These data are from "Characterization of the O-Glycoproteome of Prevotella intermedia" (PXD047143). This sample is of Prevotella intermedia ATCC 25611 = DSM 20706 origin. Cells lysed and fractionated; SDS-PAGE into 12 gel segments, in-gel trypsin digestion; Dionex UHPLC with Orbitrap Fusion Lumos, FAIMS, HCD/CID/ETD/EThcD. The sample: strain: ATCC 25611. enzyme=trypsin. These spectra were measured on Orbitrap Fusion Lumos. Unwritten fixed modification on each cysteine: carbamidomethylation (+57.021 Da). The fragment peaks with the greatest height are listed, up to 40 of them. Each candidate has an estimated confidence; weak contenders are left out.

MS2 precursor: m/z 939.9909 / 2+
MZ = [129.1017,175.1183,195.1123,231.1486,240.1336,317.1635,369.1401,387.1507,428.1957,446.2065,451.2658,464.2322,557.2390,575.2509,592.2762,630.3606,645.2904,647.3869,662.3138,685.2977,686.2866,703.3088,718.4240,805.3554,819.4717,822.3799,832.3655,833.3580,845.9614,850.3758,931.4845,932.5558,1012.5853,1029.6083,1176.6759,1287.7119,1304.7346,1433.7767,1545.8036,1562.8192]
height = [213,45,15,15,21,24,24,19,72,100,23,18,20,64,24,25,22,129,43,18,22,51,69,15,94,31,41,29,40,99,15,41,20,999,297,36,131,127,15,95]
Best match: GMKEEQFPITAPVYIR
Posterior probability: 0.99
Modified residues: none | Theoretical neutral mass: 1877.9710 Da | Share of listed intensity explained: 87% | Bond coverage: 12 of 15 | Measured neutral mass: 1877.967 Da | Order taken from the database: G1-M2, P12-V13, Y14-I15
Fragment matches: 175.1183 is y1 | 317.1635 is b3 | 369.1401 is int EEQ-H2O | 387.1507 is int EEQ | 428.1957 is b4-H2O | 446.2065 is b4 | 451.2658 is y3 | 557.2390 is b5-H2O | 575.2509 is b5 | 630.3606 is y5-NH3 | 647.3869 is y5 | 685.2977 is b6-H2O | 686.2866 is b6-NH3 | 703.3088 is b6 | 718.4240 is y6 | 819.4717 is y7 | 822.3799 is a7 | 832.3655 is b7-H2O | 845.9614 is y14++ | 850.3758 is b7 | 931.4845 is precursor-NH3++ | 932.5558 is y8 | 1012.5853 is y9-NH3 | 1029.6083 is y9 | 1176.6759 is y10 | 1287.7119 is y11-NH3 | 1304.7346 is y11 | 1433.7767 is y12 | 1545.8036 is y13-NH3 | 1562.8192 is y13